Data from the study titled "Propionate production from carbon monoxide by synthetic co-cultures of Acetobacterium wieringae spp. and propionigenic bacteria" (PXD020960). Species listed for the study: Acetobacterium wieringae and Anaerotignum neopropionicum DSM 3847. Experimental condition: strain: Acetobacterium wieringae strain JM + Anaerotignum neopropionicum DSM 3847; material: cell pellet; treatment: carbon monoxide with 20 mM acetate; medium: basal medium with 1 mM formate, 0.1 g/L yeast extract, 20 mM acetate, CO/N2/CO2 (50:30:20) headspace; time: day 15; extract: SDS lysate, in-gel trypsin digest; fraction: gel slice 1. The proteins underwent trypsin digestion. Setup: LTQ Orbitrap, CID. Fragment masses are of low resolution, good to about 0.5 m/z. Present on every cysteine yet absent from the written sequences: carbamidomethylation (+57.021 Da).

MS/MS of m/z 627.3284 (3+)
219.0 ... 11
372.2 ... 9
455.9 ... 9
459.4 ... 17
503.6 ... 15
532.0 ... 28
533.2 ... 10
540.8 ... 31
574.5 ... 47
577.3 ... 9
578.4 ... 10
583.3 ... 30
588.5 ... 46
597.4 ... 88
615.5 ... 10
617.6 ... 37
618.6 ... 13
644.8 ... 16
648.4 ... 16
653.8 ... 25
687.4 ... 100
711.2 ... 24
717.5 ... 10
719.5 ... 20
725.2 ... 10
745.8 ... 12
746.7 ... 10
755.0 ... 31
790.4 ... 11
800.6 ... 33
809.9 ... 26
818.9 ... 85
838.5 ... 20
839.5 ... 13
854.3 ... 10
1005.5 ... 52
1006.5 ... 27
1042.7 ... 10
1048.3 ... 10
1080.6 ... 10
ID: GCHLGTVLGGQILDSQPK
Probability correct: 90%
Modified residues: only the fixed ones
Error: +0.6 ppm
Protein match: Methyl-accepting chemotaxis protein 4 (mcp4_1, A0A136WIZ1)
Location: 111-128
Protein's organism: Anaerotignum neopropionicum
Neutral mass: 1878.963 Da
Order not shown by the fragments: G1-V7, G9-Q11, P17-K18
Marked peaks: 372.2 = y3, 459.4 = y4, 532.0 = b11-H2O++, 540.8 = b11++, 574.5 = y5, 578.4 = y11++, 588.5 = b12-H2O++, 597.4 = b12++, 653.8 = b13++, 687.4 = y6, 755.0 = b15++, 800.6 = y7, 818.9 = b16++, 838.5 = b8, 839.5 = b8 13C, 1042.7 = y10, 1080.6 = b11